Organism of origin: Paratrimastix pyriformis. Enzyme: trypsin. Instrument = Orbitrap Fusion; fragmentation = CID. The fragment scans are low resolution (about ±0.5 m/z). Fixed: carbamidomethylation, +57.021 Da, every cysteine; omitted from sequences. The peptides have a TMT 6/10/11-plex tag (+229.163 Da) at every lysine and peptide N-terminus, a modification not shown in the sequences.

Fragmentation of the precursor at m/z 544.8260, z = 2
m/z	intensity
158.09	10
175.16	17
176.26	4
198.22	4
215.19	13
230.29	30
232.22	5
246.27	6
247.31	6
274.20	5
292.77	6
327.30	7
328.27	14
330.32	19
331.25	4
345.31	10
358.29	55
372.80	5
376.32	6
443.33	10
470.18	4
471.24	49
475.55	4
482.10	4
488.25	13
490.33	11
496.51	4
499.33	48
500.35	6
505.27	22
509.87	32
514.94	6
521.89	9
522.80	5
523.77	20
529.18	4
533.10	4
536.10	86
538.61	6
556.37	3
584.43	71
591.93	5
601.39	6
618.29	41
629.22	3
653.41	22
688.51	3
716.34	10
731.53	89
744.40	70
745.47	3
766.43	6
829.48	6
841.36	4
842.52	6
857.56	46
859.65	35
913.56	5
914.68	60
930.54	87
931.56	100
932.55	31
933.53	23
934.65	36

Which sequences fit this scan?
1. QLLCLGR 0.99

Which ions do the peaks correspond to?
731.53 (y6) | 536.10 (p-H2O^2) | 584.43 (b3) | 744.40 (b4) | 914.68 (b6) | 358.29 (b1) | 471.24 (b2) | 857.56 (b5) | 618.29 (y5) | 505.27 (y4) | 330.32 (a1) | 175.16 (y1) | 328.27 (y3-NH3) | 215.19 (y2-NH3) | 488.25 (y4-NH3) | 345.31 (y3) | 158.09 (y1-NH3) | 443.33 (a2) | 327.30 (y3-H2O) | 601.39 (y5-NH3) | 232.22 (y2) | 556.37 (a3) | 745.47 (b4 isotope)